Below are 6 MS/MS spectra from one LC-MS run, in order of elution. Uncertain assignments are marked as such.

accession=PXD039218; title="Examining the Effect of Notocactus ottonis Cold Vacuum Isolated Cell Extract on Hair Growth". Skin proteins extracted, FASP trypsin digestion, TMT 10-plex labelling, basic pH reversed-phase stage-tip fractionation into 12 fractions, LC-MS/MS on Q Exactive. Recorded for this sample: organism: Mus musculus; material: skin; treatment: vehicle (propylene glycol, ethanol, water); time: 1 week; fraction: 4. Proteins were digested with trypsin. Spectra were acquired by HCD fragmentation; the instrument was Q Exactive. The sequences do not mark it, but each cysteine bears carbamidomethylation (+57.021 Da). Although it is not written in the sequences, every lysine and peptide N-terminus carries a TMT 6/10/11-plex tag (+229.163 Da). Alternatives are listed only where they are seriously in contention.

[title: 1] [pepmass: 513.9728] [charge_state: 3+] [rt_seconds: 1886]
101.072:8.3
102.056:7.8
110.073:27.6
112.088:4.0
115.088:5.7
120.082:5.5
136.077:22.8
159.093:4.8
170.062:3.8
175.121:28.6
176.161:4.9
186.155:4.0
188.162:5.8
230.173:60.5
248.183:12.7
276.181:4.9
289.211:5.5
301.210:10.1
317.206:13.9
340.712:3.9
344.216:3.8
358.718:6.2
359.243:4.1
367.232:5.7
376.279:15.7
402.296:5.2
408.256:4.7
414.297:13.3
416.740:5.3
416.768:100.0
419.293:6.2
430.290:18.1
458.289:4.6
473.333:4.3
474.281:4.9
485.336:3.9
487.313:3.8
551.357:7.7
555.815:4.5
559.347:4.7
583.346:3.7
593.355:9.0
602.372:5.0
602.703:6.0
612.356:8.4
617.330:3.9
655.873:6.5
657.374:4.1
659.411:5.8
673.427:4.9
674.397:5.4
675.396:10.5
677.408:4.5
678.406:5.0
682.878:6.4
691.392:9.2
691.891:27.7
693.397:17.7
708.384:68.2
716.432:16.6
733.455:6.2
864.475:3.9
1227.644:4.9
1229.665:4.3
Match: SLYN(deam)VGGSKR
Certainty: firm, 99%
Monoisotopic mass: 1538.8822 Da
Bond coverage: 7 of 9
Ion assignments:
m/z 175.121: y1+ +R
m/z 733.455: y5+
m/z 367.232: y5++
m/z 416.768: y6++ +V
m/z 474.281: y7++ +N(deam)
m/z 555.815: y8++ +Y
m/z 612.356: y9++ +L
m/z 317.206: b1+ +S
m/z 430.290: b2+ +L
m/z 593.355: b3+ +Y
m/z 708.384: b4+ +N(deam)
m/z 864.475: b6+ +VG
m/z 659.411: y4-NH3+
m/z 716.432: y5-NH3+
m/z 358.718: y5-NH3++
m/z 408.256: y6-NH3++
m/z 674.397: b9-H2O++
m/z 289.211: a1+
m/z 402.296: a2+
m/z 559.347: internal GGSK
m/z 112.088: imm R-NH3
m/z 136.077: imm Y
m/z 230.173: whole tag

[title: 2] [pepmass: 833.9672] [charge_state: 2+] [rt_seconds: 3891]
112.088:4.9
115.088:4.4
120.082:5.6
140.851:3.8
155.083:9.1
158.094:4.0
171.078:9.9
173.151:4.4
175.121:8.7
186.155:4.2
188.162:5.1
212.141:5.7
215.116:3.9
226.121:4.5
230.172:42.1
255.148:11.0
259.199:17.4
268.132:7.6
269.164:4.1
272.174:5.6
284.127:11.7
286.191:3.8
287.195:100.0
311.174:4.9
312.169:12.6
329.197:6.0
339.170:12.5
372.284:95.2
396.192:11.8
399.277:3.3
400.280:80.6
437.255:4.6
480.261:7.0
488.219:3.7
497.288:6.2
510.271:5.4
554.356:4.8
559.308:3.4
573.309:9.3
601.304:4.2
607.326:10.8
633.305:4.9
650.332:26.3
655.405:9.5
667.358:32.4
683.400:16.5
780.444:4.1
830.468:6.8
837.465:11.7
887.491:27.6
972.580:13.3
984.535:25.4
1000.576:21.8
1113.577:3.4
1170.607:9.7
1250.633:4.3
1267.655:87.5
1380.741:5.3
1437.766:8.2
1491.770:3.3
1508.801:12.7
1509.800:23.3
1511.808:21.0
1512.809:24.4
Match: GLPGEFGLP(ox)GPAGPR
Certainty: fair, 75%
Other possibilities: another sequence or form (speculative, 25%)
Ion assignments:
m/z 175.121: y1+ +R
m/z 272.174: y2+ +P
m/z 329.197: y3+ +G
m/z 497.288: y5+ +PA
m/z 667.358: y7+ +P(ox)G
m/z 780.444: y8+ +L
m/z 837.465: y9+ +G
m/z 984.535: y10+ +F
m/z 1113.577: y11+ +E
m/z 1170.607: y12+ +G
m/z 1267.655: y13+ +P
m/z 1380.741: y14+ +L
m/z 287.195: b1+ +G
m/z 400.280: b2+ +L
m/z 554.356: b4+ +PG
m/z 683.400: b5+ +E
m/z 830.468: b6+ +F
m/z 887.491: b7+ +G
m/z 1000.576: b8+ +L
m/z 158.094: y1-NH3+
m/z 255.148: y2-NH3+
m/z 312.169: y3-NH3+
m/z 480.261: y5-NH3+
m/z 650.332: y7-NH3+
m/z 1250.633: y13-NH3+
m/z 259.199: a1+
m/z 372.284: a2+
m/z 655.405: a5+
m/z 972.580: a8+
m/z 155.083: internal PG
m/z 171.078: internal P(ox)G
m/z 226.121: internal GPA
m/z 268.132: internal P(ox)GP
m/z 284.127: internal PGE
m/z 339.170: internal P(ox)GPA
m/z 396.192: internal P(ox)GPAG
m/z 488.219: internal PGEFG
m/z 601.304: internal PGEFGL
m/z 112.088: imm R-NH3
m/z 120.082: imm F
m/z 230.172: whole tag

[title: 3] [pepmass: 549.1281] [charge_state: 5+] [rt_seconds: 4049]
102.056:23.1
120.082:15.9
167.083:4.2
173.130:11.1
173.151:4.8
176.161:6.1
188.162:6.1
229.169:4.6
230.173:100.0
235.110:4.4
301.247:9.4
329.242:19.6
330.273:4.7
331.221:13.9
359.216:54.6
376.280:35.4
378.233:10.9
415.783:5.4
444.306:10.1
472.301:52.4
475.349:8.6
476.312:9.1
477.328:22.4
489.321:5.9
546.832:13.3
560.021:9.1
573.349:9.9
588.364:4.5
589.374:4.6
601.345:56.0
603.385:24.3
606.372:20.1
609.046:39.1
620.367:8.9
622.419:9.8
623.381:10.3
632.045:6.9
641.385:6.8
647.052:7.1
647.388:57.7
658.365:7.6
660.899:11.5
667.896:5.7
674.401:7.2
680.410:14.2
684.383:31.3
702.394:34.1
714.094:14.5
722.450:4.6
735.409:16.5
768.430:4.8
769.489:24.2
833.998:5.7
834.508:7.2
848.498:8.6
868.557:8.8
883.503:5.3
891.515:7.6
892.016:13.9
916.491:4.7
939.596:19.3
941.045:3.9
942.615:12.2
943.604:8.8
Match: ELETVDFKDKLEETK with an M+1 precursor
Certainty: firm, 99%
Monoisotopic mass: 2739.5718 Da
Bond coverage: 14 of 14
Ion assignments:
m/z 376.280: y1+ +K
m/z 477.328: y2+ +T
m/z 606.372: y3+ +E
m/z 735.409: y4+ +E
m/z 848.498: y5+ +L
m/z 603.385: y6++ +K
m/z 660.899: y7++ +D
m/z 560.021: y8+++ +K
m/z 609.046: y9+++ +F
m/z 647.388: y10+++ +D
m/z 680.410: y11+++ +V
m/z 714.094: y12+++ +T
m/z 359.216: b1+ +E
m/z 472.301: b2+ +L
m/z 601.345: b3+ +E
m/z 702.394: b4+ +T
m/z 916.491: b6+ +VD
m/z 768.430: b9++ +FKD
m/z 588.364: y3-H2O+
m/z 684.383: b4-H2O+
m/z 331.221: a1+
m/z 444.306: a2+
m/z 573.349: a3+
m/z 674.401: a4+
m/z 620.367: internal DFK
m/z 102.056: imm E
m/z 120.082: imm F
m/z 230.173: whole tag

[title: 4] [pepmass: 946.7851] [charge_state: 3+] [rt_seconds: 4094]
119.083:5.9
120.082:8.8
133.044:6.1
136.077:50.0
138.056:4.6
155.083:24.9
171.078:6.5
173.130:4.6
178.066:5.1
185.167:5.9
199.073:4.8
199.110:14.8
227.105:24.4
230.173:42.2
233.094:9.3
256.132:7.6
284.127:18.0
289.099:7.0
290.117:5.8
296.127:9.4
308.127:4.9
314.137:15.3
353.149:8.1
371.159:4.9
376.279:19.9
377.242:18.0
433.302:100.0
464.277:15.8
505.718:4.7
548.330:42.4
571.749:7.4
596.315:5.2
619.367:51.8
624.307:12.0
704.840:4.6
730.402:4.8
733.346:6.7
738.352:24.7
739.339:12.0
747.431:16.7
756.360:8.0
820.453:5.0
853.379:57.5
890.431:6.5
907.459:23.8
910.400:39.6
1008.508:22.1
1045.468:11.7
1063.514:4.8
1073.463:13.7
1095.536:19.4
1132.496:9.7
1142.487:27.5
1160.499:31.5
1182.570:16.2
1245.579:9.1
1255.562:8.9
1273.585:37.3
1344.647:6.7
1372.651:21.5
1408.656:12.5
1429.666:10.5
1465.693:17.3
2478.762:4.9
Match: FSCNN(deam)GYSLVGPESSTCQADGK with an M+1 precursor
Certainty: good, 85%
Other possibilities: another sequence or form (speculative, 15%)
Monoisotopic mass: 2836.3050 Da
Bond coverage: 20 of 21
Ion assignments:
m/z 376.279: y1+ +K
m/z 433.302: y2+ +G
m/z 548.330: y3+ +D
m/z 619.367: y4+ +A
m/z 747.431: y5+ +Q
m/z 907.459: y6+ +C
m/z 1008.508: y7+ +T
m/z 1095.536: y8+ +S
m/z 1182.570: y9+ +S
m/z 704.840: y11++ +PE
m/z 1465.693: y12+ +G
m/z 733.346: y12++
m/z 377.242: b1+ +F
m/z 464.277: b2+ +S
m/z 624.307: b3+ +C
m/z 738.352: b4+ +N
m/z 853.379: b5+ +N(deam)
m/z 910.400: b6+ +G
m/z 1073.463: b7+ +Y
m/z 1160.499: b8+ +S
m/z 1273.585: b9+ +L
m/z 1372.651: b10+ +V
m/z 1429.666: b11+ +G
m/z 730.402: y5-NH3+
m/z 890.431: y6-NH3+
m/z 1142.487: b8-H2O+
m/z 1255.562: b9-H2O+
m/z 596.315: a3+
m/z 1045.468: a7+
m/z 1132.496: a8+
m/z 155.083: internal GP
m/z 199.110: internal PE-CO
m/z 227.105: internal PE
m/z 284.127: internal GPE
m/z 289.099: internal CQ
m/z 290.117: internal GYS-H2O
m/z 296.127: internal PES-H2O
m/z 308.127: internal GYS
m/z 314.137: internal PES
m/z 371.159: internal GPES
m/z 120.082: imm F
m/z 133.044: imm C(cam)
m/z 136.077: imm Y
m/z 230.173: whole tag

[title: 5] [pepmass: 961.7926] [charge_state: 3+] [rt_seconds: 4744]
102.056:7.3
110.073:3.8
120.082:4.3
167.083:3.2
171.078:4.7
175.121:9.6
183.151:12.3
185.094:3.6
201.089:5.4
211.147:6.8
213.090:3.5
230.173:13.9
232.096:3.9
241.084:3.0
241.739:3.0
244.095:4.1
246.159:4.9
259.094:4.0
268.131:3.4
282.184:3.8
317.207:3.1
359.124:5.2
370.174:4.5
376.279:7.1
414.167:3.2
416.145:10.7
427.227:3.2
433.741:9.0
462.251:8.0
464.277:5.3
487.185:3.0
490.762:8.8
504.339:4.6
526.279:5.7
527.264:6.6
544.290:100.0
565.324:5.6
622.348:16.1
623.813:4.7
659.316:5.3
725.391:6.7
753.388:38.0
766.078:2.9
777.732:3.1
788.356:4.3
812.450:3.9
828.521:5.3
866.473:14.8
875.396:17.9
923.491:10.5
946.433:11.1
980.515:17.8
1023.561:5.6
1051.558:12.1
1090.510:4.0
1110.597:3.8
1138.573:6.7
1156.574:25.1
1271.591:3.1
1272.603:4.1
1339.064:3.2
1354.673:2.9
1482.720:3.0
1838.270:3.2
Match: SFTGMLGGASSGAEEDPLASEDPSNAR with an M+1 precursor
Certainty: firm, 99%
Monoisotopic mass: 2881.3239 Da
Bond coverage: 20 of 26
Ion assignments:
m/z 175.121: y1+ +R
m/z 246.159: y2+ +A
m/z 544.290: y5+ +PSN
m/z 659.316: y6+ +D
m/z 788.356: y7+ +E
m/z 875.396: y8+ +S
m/z 946.433: y9+ +A
m/z 1156.574: y11+ +PL
m/z 1271.591: y12+ +D
m/z 317.207: b1+ +S
m/z 464.277: b2+ +F
m/z 565.324: b3+ +T
m/z 622.348: b4+ +G
m/z 753.388: b5+ +M
m/z 866.473: b6+ +L
m/z 923.491: b7+ +G
m/z 980.515: b8+ +G
m/z 1051.558: b9+ +A
m/z 1138.573: b10+ +S
m/z 1482.720: b14+
m/z 526.279: y5-H2O+
m/z 527.264: y5-NH3+
m/z 725.391: a5+
m/z 1023.561: a9+
m/z 1110.597: a10+
m/z 167.083: internal PS-H2O
m/z 183.151: internal PL-CO
m/z 185.094: internal PS
m/z 201.089: internal AE
m/z 211.147: internal PL
m/z 213.090: internal DP
m/z 232.096: internal SSG
m/z 241.084: internal EE-H2O
m/z 259.094: internal EE
m/z 282.184: internal PLA
m/z 370.174: internal PSNA
m/z 414.167: internal DPSN
m/z 102.056: imm E
m/z 120.082: imm F
m/z 230.173: whole tag
m/z 1272.603: y12+ iso1

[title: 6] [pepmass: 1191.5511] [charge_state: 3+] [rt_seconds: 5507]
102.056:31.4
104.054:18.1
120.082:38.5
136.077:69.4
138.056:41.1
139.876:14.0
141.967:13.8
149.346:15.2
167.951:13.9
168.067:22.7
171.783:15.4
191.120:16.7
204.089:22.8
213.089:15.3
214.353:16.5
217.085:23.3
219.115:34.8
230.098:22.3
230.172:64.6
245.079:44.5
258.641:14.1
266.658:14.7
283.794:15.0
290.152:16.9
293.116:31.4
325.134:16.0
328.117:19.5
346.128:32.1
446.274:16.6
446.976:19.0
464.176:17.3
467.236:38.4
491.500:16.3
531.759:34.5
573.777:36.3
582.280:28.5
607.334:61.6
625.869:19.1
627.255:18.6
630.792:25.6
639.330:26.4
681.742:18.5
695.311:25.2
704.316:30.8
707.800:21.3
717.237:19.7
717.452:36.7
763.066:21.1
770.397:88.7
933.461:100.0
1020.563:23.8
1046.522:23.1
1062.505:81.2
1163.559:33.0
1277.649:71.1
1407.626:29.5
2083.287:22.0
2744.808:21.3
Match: VYDYYETDEMAFAEYSSPCSTDKQNV with an M+2 precursor
Certainty: good, 90%
Monoisotopic mass: 3569.5896 Da
Bond coverage: 9 of 25
Ion assignments:
m/z 717.452: y4+
m/z 1020.563: y7+ +STD
m/z 1277.649: y9+ +PC
m/z 639.330: y9++
m/z 607.334: b3+ +VYD
m/z 770.397: b4+ +Y
m/z 933.461: b5+ +Y
m/z 1062.505: b6+ +E
m/z 1163.559: b7+ +T
m/z 1407.626: b9+ +DE
m/z 582.280: y8-NH3++
m/z 191.120: internal AF-CO
m/z 217.085: internal TD
m/z 219.115: internal AF
m/z 245.079: internal DE
m/z 290.152: internal AFA
m/z 293.116: internal YE
m/z 328.117: internal ETD-H2O
m/z 346.128: internal ETD
m/z 102.056: imm E
m/z 104.054: imm M
m/z 120.082: imm F
m/z 136.077: imm Y
m/z 230.172: whole tag